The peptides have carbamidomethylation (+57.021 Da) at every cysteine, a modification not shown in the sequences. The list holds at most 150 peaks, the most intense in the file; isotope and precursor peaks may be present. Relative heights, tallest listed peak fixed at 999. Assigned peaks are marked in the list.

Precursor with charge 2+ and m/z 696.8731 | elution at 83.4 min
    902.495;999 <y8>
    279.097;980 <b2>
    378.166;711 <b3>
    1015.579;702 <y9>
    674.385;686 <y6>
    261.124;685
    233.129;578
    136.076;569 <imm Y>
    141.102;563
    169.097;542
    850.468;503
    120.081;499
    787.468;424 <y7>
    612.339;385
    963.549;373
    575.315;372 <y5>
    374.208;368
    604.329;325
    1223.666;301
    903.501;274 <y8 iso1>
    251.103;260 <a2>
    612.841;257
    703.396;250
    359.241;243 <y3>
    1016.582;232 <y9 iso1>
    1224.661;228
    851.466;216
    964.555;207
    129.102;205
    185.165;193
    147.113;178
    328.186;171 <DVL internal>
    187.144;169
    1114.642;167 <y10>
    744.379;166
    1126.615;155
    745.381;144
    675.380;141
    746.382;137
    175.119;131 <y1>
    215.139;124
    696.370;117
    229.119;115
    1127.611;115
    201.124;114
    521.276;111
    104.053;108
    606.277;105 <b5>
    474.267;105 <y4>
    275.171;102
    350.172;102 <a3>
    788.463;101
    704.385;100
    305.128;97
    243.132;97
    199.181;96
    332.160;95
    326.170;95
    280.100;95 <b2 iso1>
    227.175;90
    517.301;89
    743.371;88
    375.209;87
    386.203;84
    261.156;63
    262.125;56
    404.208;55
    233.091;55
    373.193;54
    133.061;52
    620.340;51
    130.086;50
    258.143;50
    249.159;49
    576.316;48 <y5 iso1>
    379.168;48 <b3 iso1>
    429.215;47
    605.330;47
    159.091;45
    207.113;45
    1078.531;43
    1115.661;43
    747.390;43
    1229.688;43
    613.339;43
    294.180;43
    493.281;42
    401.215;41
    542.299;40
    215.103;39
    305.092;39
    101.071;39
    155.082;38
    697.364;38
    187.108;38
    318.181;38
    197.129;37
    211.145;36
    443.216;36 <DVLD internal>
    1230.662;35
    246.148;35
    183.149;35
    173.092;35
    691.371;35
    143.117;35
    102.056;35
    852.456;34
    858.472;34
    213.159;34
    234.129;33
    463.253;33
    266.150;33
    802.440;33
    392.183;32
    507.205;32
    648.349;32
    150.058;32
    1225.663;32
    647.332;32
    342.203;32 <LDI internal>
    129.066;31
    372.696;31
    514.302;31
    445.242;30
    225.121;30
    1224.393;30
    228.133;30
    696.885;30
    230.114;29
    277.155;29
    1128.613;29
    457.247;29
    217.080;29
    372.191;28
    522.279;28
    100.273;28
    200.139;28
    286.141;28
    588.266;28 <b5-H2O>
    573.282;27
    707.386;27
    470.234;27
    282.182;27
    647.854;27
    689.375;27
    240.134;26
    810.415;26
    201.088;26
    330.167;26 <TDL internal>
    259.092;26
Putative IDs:
* YDVLDIVTDLAR (99%)
Elemental formula: C62H101N15O21
Calculated monoisotopic mass: 1391.7296 Da
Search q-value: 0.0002
Source protein: Nuclear pore complex protein (PSYICH_LOCUS11203, A0A9P0D3I0)
Observed mass: 1391.732 Da
Order not fixed by the main ion series: Y1-D2, L10-A11

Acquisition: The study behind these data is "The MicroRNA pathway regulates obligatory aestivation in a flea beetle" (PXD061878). Sample organism: Psylliodes chrysocephalus. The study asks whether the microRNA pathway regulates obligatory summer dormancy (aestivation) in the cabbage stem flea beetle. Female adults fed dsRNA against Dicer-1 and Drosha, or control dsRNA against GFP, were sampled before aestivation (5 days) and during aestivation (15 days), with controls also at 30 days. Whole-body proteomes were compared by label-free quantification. Whole bodies of four females pooled, urea/thiourea extraction, chloroform/methanol precipitation, trypsin digestion in RapiGest, C18 StageTip cleanup; nano-LC reversed phase on Q Exactive HF, data-dependent top-10 HCD, label-free quantification in MaxQuant. Recorded for this sample: material: whole body, adult females (pool of 4). Enzymatic digestion was performed using trypsin. Fragmentation: HCD.